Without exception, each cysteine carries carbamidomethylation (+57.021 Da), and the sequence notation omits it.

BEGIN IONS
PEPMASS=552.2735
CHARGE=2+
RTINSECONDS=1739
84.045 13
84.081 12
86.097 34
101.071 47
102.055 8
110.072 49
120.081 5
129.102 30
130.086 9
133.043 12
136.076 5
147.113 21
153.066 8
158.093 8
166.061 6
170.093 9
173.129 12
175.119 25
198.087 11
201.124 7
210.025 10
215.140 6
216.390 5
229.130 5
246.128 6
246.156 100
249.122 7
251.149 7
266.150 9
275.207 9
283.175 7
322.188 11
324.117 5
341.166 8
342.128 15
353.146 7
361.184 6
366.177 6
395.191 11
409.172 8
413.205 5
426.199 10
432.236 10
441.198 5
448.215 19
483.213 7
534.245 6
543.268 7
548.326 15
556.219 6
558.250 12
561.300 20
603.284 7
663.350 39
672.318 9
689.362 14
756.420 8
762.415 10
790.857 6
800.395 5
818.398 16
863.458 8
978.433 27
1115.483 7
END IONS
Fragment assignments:
| m/z | ion |
|---|---|
| 101.07 | imm(Q) |
| 663.35 | y5 |
| 86.10 | imm(L/I) |
| 129.10 | y1-H2O |
| 147.11 | y1 |
| 342.13 | b3 |
| 548.33 | y4 |
| 84.05 | a1 |
| 133.04 | imm(C(cam)) |
| 84.08 | imm(K-NH3) |
| 432.24 | y7++ |
| 762.42 | y6 |
| 130.09 | y1-NH3 |
| 266.15 | y4-NH3++ |
| 275.21 | y2 |
| 863.46 | y7 |
| 102.06 | imm(E) |
| 543.27 | prec-H2O++ |
| 556.22 | b5 |
| 413.21 | a4 |
| 324.12 | b3-H2O |
| 441.20 | b4 |
Suggested sequence: (-17.03)-QETVDCLKK
Confidence: almost certain
PTMs: cyclisation to pyroglutamate on the N-terminus | Chemical formula: C46H78N12O17S | Calculated monoisotopic mass: 1102.5329 Da | Cleavages seen: 6 of 8 | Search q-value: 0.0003 | Order not shown by the fragments: Q1-E2, C6-L7

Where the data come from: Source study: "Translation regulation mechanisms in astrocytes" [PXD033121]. The biological source of the sample is Mus musculus. Enzymatic digestion was performed using trypsin. Acquisition details: instrument Q Exactive HF, fragmentation HCD.